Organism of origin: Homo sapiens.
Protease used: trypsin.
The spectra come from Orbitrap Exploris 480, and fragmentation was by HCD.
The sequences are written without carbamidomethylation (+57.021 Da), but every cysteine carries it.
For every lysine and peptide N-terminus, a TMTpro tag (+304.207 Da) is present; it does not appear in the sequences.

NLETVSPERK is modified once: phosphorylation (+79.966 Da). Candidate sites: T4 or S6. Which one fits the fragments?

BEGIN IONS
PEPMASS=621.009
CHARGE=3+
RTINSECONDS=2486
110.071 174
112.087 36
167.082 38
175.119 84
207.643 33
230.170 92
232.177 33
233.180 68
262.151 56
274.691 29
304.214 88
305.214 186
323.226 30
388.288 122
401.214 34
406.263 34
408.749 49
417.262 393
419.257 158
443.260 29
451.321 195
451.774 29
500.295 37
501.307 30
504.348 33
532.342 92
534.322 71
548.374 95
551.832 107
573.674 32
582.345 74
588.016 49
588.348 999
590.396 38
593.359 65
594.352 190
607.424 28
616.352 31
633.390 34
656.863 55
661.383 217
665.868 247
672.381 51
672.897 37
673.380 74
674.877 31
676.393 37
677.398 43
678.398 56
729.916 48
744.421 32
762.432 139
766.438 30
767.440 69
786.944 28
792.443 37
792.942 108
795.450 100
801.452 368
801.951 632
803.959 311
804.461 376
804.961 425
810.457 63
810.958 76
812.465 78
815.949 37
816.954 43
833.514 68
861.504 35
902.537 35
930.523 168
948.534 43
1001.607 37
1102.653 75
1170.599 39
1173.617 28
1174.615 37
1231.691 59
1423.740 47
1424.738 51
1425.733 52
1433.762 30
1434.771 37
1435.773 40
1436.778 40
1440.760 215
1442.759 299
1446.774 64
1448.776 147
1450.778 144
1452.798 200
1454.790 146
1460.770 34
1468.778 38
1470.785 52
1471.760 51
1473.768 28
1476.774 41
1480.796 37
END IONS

With the modification at S6, the peptide reads NLETVS[+79.9663]PERK. Putting the modification on S6 matches b4 at 762.432 and b5 at 861.504; putting it on T4 does not.

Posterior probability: 0.99
Annotation: 451.32 -> y1; 607.42 -> y2; 304.21 -> y2++; 833.51 -> y4; 417.26 -> y4++; 1442.76 -> y9; 419.26 -> b1; 532.34 -> b2; 661.38 -> b3; 762.43 -> b4; 861.50 -> b5; 590.40 -> y2-NH3; 408.75 -> y4-NH3++; 902.54 -> y5-H3PO4; 451.77 -> y5-H3PO4++; 1001.61 -> y6-H3PO4; 501.31 -> y6-H3PO4++; 1102.65 -> y7-H3PO4; 551.83 -> y7-H3PO4++; 1231.69 -> y8-H3PO4; 616.35 -> y8-H3PO4++; 1424.74 -> y9-H2O; 1425.73 -> y9-NH3; 672.90 -> y9-H3PO4++; 744.42 -> b4-H2O; 930.52 -> b6-H3PO4; 656.86 -> b9-H3PO4++; 504.35 -> a2; 633.39 -> a3; 588.35 -> p-H3PO4+++; 112.09 -> R-NH3 immonium; 305.21 -> tag ion